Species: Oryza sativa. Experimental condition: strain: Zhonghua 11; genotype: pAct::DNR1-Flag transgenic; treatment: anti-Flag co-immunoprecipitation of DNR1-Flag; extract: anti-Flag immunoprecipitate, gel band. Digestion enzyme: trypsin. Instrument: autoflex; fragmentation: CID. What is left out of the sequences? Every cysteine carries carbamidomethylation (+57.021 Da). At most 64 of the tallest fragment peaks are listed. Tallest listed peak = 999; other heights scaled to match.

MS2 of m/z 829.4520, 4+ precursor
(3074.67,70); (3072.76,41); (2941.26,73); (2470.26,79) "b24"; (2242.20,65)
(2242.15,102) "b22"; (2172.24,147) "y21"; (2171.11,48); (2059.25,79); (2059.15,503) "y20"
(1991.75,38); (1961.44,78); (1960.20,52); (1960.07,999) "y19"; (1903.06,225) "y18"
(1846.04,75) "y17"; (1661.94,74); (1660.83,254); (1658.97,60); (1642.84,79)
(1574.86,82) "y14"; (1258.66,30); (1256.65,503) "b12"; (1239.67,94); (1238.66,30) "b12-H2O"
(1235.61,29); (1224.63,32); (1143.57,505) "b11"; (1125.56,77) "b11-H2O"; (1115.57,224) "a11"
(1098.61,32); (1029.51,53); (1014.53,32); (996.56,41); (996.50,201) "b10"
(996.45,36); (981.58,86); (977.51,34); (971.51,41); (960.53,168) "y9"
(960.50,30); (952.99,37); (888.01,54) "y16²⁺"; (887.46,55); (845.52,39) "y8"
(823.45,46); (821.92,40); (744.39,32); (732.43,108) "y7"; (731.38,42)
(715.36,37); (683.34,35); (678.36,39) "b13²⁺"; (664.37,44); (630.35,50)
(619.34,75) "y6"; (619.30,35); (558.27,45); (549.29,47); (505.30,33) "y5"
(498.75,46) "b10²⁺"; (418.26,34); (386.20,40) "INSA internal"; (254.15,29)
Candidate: ELAAKPDVDGFLVGGASLKPEFIDIINSATVK
Reliability: 0.90
Chemical formula: C151H244N36O47
Share of listed intensity explained: 67%
Backbone bonds with an ion: 14 of 31
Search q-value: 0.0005
Neutral mass: 3313.779 Da